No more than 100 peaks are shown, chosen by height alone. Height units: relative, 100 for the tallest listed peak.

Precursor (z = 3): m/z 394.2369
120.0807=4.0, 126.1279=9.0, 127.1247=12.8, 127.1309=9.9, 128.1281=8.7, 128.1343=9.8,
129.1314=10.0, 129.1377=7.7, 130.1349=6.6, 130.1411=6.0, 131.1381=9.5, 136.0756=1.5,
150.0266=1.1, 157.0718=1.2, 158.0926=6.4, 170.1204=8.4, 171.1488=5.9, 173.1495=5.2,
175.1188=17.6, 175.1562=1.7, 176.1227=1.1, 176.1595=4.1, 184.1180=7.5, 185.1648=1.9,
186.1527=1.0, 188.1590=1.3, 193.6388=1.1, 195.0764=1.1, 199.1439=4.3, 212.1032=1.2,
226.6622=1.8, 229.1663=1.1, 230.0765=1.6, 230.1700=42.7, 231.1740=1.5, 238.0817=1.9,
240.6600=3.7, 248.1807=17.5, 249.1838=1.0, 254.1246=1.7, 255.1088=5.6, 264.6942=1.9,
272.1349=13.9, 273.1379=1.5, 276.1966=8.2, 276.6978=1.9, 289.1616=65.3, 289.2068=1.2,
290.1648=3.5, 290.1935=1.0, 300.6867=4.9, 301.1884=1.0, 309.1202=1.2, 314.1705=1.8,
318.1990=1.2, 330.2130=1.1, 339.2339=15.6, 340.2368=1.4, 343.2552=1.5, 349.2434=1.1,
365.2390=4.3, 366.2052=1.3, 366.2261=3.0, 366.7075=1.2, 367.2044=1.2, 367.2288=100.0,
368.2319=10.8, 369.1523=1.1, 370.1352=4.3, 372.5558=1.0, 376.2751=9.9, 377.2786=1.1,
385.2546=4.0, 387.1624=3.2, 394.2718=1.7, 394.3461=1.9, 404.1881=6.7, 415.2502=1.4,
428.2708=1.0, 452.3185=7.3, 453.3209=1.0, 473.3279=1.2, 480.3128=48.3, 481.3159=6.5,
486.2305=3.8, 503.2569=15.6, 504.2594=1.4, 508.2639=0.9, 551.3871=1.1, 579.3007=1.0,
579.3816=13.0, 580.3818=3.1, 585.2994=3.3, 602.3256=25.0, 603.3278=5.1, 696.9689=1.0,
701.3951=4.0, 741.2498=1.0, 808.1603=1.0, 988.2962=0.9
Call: [TMT6plex]-HLVVVDNR, confident
Modified residues: a TMT 6/10/11-plex tag on the N-terminus | Calculated mass: 1179.6927 Da | Source protein: H(+)/Cl(-) exchange transporter 7 (CLCN7, P51798) | Residues: 768-775 | Precursor neutral mass: 1179.689 Da | Order not shown by the fragments: none
Identified fragments:
tag reporter 126.1279
tag reporter 127.1247
tag reporter 127.1309
tag reporter 128.1281
tag reporter 128.1343
tag reporter 129.1314
tag reporter 129.1377
tag reporter 130.1349
tag reporter 130.1411
tag reporter 131.1381
y1-NH3 158.0926
internal VV-CO 171.1488
y1 175.1188
y1 M+1 176.1227
b1²⁺ 184.1180
internal VV 199.1439
internal DN 230.0765
whole tag 230.1700
whole tag M+1 231.1740
b2²⁺ 240.6600
y2-NH3 272.1349
y2-NH3 M+1 273.1379
y2 289.1616
y2 M+1 290.1648
b3²⁺ 290.1935
internal VVD 314.1705
a1 339.2339
a1 M+1 340.2368
b1 367.2288
b1 M+1 368.2319
y3-NH3 387.1624
y3 404.1881
a2 452.3185
a2 M+1 453.3209
b2 480.3128
b2 M+1 481.3159
y4-NH3 486.2305
y4 503.2569
y4 M+1 504.2594
a3 551.3871
b3 579.3816
b3 M+1 580.3818
y5-NH3 585.2994
y5 602.3256
y5 M+1 603.3278
y6 701.3951

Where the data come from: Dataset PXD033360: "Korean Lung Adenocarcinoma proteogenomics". Material from Homo sapiens was analysed. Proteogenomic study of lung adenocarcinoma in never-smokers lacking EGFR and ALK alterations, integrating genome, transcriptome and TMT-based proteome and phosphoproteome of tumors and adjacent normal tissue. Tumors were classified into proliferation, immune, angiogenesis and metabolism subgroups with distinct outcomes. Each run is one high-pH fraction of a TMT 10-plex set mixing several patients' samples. Experimental condition: material: lung tissue; clinical group: never-smoker lung adenocarcinoma without EGFR or ALK alteration; extract: tryptic peptides, high-pH reversed-phase fraction, global proteome; fraction: 21. Enzymatic digestion was performed using trypsin. Fragment spectra were generated by HCD and measured on Q Exactive.